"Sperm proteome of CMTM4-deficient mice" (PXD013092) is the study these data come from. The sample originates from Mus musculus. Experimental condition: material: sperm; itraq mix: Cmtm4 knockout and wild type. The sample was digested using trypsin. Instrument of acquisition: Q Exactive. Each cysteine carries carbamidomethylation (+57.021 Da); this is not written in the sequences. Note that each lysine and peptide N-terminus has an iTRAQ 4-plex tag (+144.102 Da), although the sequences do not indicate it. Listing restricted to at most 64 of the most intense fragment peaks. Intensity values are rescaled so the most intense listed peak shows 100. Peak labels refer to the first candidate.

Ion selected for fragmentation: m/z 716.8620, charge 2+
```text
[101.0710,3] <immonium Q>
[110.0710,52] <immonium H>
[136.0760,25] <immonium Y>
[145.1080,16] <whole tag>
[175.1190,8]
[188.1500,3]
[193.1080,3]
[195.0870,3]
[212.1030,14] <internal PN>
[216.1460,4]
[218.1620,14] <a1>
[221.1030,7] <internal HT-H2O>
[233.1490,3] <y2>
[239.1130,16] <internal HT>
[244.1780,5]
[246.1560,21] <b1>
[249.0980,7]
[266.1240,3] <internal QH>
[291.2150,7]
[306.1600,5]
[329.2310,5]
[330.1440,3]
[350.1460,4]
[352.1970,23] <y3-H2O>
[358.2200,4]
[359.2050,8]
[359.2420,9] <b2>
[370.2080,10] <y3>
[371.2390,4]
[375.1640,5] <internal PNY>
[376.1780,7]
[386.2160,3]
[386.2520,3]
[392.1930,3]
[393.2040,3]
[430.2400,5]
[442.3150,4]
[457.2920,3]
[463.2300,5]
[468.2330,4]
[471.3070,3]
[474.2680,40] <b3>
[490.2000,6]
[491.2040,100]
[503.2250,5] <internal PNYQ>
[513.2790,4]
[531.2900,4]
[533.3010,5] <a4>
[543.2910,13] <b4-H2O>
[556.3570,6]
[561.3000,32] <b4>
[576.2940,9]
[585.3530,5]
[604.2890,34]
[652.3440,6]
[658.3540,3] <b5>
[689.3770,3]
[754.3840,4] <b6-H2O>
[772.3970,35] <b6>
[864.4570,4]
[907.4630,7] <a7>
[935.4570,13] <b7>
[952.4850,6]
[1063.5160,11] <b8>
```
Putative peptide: TIDSPNYQHTL
Reliability: 99%
Other possibilities: -
Elemental formula: C60[13C]3H97N16[15N]O21
Mass error: -1.5 ppm
Bond coverage: 9 of 10
Neutral mass: 1431.709 Da